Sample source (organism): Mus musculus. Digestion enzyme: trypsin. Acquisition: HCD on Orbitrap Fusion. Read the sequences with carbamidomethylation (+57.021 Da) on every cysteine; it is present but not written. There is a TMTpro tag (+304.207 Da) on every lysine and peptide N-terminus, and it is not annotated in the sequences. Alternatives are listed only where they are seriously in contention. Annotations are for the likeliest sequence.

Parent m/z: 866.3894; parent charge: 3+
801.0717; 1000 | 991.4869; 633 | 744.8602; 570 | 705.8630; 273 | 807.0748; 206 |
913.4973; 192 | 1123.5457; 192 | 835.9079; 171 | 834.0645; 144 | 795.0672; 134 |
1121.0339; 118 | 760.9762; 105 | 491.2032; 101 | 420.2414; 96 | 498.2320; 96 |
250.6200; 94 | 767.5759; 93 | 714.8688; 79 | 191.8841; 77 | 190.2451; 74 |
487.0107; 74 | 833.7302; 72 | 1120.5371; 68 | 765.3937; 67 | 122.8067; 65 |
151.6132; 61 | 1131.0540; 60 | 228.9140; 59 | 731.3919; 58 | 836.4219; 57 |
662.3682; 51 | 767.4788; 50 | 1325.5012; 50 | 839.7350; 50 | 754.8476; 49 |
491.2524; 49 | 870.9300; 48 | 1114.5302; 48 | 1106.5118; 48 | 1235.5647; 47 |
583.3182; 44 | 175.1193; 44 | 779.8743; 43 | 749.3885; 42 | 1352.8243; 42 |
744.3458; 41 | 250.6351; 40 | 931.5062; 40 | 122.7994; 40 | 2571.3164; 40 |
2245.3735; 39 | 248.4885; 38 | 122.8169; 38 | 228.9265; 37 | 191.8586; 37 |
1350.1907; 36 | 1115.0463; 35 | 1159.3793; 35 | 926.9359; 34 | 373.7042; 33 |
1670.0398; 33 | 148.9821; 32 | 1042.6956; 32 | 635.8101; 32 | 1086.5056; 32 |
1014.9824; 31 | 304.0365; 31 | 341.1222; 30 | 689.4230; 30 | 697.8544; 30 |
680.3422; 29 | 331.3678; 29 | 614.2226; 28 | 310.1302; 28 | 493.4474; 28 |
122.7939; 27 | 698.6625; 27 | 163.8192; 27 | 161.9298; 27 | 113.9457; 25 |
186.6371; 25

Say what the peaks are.
y1 (175.1193); b1 (420.2414); internal-PRED (498.2320); b3 (662.3682); b4-H3PO4 (731.3919); y13++ (744.8602); b10-H3PO4++ (754.8476); y7 (765.3937); prec-H3PO4+++ (833.7302); prec-H3PO4+++ M+1 (834.0645); y15-H3PO4++ (835.9079); y9 (991.4869); y10 (1106.5118); y11 (1235.5647)

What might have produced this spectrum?
DLES(ph)LS(ph)PREDPEMSTALSR
Posterior probability: 0.99

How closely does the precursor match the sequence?
Error +0.4 ppm vs. calculated m/z 866.3891.

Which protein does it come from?
Protein FAM131B (Fam131b, Q3TY60), residues 292 to 310.

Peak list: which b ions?
b1 and b3.

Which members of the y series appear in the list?
y1, y7, y9, y10, y11 and y13.